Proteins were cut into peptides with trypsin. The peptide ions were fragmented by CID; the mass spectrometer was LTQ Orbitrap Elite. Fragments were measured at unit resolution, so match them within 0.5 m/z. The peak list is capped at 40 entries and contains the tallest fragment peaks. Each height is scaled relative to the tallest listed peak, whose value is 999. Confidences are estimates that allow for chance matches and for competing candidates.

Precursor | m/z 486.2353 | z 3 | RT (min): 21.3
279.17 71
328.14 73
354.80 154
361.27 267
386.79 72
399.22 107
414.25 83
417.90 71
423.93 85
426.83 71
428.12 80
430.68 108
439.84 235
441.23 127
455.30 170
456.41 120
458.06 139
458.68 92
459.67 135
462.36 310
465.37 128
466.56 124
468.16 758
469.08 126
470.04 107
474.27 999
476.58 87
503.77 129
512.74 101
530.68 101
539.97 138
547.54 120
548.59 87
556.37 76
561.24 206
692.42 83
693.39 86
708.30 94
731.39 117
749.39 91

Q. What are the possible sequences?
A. ESESTAGSFSLSVR (0.99)

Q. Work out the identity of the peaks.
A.
y4 474.27
y9(2+) 462.36
y3 361.27
y5 561.24
y6(2+) 354.80
y10(2+) 512.74
y6 708.30
b8 749.39
y11(2+) 556.37
b3-H2O 328.14
y8(2+) 426.83
y8-H2O(2+) 417.90